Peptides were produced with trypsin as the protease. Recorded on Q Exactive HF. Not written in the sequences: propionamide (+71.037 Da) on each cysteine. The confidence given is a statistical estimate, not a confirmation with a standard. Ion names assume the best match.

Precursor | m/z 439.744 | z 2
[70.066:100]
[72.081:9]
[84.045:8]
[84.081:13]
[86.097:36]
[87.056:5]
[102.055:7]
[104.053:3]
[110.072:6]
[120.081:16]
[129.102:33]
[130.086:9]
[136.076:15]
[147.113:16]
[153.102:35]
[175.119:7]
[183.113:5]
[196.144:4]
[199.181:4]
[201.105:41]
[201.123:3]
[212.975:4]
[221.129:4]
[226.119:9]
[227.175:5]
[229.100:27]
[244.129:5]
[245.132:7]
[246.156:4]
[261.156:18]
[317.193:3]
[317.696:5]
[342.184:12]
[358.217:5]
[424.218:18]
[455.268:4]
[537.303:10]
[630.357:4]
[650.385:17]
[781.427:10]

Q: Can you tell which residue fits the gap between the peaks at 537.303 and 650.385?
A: For a gap of 113.082, the match is leucine or isoleucine (L/I), with residue mass 113.084.

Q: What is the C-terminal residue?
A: Lysine, symbol K.

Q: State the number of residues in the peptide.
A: Residue count: 7.

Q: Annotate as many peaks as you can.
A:
70.066: immonium P
84.081: immonium K-NH3
86.097: immonium L/I
87.056: immonium N
104.053: immonium M
129.102: y(1)-H2O
130.086: y(1)-NH3
136.076: immonium Y
147.113: y(1)
199.181: int. LL-CO
201.105: a(2)
227.175: int. LL
229.100: b(2)
244.129: y(2)-NH3
245.132: int. ML
261.156: y(2)
342.184: b(3)
358.217: int. MLL
424.218: y(3)
455.268: b(4)
537.303: y(4)
650.385: y(5)
781.427: y(6)

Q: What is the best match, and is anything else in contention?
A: PMLLYNK 0.99